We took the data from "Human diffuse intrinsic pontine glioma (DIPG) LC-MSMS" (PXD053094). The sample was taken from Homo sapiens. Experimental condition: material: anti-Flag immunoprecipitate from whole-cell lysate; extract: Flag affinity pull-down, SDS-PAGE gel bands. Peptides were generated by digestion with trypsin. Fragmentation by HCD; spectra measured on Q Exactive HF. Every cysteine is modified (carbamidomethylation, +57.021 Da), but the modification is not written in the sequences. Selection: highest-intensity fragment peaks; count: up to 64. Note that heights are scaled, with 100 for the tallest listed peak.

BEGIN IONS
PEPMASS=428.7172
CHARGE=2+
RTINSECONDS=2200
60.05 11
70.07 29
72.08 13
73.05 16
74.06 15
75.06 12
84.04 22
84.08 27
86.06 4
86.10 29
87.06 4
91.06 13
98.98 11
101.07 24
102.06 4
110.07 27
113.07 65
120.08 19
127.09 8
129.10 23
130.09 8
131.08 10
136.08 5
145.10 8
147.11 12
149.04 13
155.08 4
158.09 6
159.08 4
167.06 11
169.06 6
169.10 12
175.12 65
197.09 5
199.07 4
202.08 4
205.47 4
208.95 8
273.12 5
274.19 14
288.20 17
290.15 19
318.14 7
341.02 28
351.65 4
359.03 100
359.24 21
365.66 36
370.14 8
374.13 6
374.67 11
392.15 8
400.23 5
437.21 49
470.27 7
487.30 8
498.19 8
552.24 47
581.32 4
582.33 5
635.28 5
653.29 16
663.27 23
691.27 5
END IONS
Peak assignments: {"60.05": "immonium S", "84.04": "a1+", "86.10": "immonium L/I", "87.06": "immonium N", "101.07": "immonium Q", "158.09": "y1-NH3+", "169.06": "b2+", "175.12": "y1+", "288.20": "y2+", "359.24": "y3+", "370.14": "b4+", "470.27": "y4-NH3+", "487.30": "y4+", "498.19": "b5+"}
Matches:
* [Gln->pyro-Glu]-QGSNQAIR (99%)
Mods: cyclisation to pyroglutamate on the N-terminus
Calculated mass: 855.4199 Da
Error: -0.0 ppm
Explained intensity: 23%
Bond coverage: 5 of 7
Taxon: Homo sapiens